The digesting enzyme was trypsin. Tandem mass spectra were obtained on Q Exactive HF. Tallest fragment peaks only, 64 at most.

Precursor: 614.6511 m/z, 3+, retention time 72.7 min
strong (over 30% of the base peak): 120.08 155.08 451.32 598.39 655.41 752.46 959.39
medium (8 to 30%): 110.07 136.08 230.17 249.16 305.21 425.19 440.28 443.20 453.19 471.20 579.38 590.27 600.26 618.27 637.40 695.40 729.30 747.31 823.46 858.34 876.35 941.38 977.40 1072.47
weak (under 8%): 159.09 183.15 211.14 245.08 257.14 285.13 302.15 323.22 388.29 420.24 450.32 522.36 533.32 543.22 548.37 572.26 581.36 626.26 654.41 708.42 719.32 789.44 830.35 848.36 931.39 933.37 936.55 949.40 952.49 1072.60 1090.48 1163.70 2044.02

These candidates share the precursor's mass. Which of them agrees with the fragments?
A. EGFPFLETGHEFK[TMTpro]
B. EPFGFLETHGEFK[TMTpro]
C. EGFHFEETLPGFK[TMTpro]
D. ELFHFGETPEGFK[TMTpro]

C fits best. b and y ions with a match: 2 for A, 2 for B, 10 for C and 3 for D.

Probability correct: 99%
Assignments: 110.07 immonium H; 120.08 immonium F; 155.08 internal PG; 183.15 internal LP-CO; 211.14 internal LP; 257.14 internal FH-CO; 285.13 internal FH; 302.15 internal PGF; 305.21 whole tag; 443.20 a4; 451.32 y1; 453.19 b4-H2O; 471.20 b4; 543.22 internal HFEE; 581.36 y2-NH3; 590.27 a5; 598.39 y2; 600.26 b5-H2O; 618.27 b5; 637.40 y3-H2O; 655.41 y3; 719.32 a6; 729.30 b6-H2O; 747.31 b6; 752.46 y4; 848.36 a7; 858.34 b7-H2O; 876.35 b7; 949.40 a8; 959.39 b8-H2O; 977.40 b8; 1072.47 b9-H2O; 1090.48 b9